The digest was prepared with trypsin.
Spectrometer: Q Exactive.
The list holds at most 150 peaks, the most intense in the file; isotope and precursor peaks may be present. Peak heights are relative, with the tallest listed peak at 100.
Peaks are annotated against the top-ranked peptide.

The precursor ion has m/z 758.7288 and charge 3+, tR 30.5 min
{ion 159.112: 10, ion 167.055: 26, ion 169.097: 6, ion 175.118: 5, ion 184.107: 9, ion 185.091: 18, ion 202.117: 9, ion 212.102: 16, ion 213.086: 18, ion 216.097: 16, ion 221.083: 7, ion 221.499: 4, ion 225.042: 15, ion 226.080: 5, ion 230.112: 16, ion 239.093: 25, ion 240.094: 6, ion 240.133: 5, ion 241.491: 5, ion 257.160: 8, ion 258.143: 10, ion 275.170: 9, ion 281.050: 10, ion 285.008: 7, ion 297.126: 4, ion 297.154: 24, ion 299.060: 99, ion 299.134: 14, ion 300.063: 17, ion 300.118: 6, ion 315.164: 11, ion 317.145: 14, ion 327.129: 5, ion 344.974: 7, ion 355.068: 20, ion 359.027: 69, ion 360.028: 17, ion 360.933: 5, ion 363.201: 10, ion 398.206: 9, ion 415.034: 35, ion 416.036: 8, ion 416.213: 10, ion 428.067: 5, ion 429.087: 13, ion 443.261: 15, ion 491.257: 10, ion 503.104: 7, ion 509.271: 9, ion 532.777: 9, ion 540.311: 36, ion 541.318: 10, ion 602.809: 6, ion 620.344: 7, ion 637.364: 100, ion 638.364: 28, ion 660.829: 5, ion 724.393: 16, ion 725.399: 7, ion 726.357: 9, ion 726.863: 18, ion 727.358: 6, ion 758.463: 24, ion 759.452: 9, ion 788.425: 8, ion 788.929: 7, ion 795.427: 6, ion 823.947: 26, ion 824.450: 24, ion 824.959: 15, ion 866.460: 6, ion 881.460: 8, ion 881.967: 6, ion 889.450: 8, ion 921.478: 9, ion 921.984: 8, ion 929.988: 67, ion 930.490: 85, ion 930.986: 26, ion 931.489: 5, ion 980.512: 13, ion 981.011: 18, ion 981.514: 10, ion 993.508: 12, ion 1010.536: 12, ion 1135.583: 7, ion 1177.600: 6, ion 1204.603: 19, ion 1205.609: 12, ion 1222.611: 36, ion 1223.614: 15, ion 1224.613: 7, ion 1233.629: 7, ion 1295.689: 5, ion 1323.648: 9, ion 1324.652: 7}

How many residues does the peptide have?
It contains 23 residues.

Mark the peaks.
275.170 = y2 +QK, 443.261 = y4 +PA, 540.311 = y5 +P, 637.364 = y6 +P, 724.393 = y7 +S, 795.427 = y8 +A, 866.460 = y9 +A, 788.425 = y16++, 823.947 = y17++ +A, 881.460 = y18++ +D, 929.988 = y19++ +P, 980.512 = y20++ +T, 315.164 = b3 +VSQ, 416.213 = b4 +T, 257.160 = y2-H2O, 258.143 = y2-NH3, 620.344 = y6-NH3, 921.478 = y19-NH3++, 169.097 = b2-H2O, 297.154 = b3-H2O, 398.206 = b4-H2O, 159.112 = a2, 212.102 = internal-AAS-H2O, 230.112 = internal-AAS, 240.133 = internal-PAA, 299.134 = internal-SQT-H2O, 317.145 = internal-SQT, 363.201 = internal-PPPA, 491.257 = internal-PPPAQ, 541.318 = y5 isotope, 638.364 = y6 isotope, 725.399 = y7 isotope, 788.929 = y16++ isotope, 824.450 = y17++ isotope, 824.959 = y17++ 2nd isotope, 881.967 = y18++ isotope, 921.984 = y19-NH3++ isotope, 930.490 = y19++ isotope, 930.986 = y19++ 2nd isotope, 931.489 = y19++ 3rd isotope, 981.011 = y20++ isotope, 981.514 = y20++ 2nd isotope

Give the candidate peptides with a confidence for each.
VSQTPDASVRPAAQAASPPPAQK (99%)

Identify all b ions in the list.
b3 and b4.

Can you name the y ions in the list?
y2, y4, y5, y6, y7, y8, y9, y16, y17, y18, y19 and y20.

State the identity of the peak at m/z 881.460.
Peak at m/z 881.460, assigned y18++: the last 18 residues (DASVRPAAQAASPPPAQK), charge 2+.